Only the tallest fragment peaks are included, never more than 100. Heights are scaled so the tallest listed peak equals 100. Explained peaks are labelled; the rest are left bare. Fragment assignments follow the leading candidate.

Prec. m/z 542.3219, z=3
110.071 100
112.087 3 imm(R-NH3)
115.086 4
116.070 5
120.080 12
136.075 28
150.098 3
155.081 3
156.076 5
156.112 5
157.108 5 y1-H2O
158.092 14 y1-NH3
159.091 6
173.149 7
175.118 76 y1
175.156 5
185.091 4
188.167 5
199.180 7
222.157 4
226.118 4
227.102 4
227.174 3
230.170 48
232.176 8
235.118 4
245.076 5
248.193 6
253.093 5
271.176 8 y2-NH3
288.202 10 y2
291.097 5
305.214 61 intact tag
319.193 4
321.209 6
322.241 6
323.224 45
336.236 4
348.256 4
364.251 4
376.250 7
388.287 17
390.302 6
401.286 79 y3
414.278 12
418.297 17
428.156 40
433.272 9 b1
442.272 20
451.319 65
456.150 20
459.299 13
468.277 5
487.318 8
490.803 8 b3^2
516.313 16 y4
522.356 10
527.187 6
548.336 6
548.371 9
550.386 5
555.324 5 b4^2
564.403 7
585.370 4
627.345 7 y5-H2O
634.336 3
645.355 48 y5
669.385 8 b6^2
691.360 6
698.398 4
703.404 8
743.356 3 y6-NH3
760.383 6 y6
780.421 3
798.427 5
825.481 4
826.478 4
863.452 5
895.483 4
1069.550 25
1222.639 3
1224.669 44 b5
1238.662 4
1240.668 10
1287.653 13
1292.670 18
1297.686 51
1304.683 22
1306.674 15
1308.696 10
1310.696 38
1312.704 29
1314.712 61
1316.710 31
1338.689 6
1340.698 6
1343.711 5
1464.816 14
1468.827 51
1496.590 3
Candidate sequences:
#1 (tmtpro)-QK(tmtpro)DEDLLR | secure
Modifications: a TMTpro tag on the N-terminus and a TMTpro tag on K2
Calculated monoisotopic mass: 1623.9441 Da
Cleavages seen: 7 of 7
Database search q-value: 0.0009
Measured neutral mass: 1623.944 Da
Residues whose order the peaks leave open: none

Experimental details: The sample comes from Mus musculus. The proteins had been digested by trypsin. Source instrument: Orbitrap Fusion Lumos.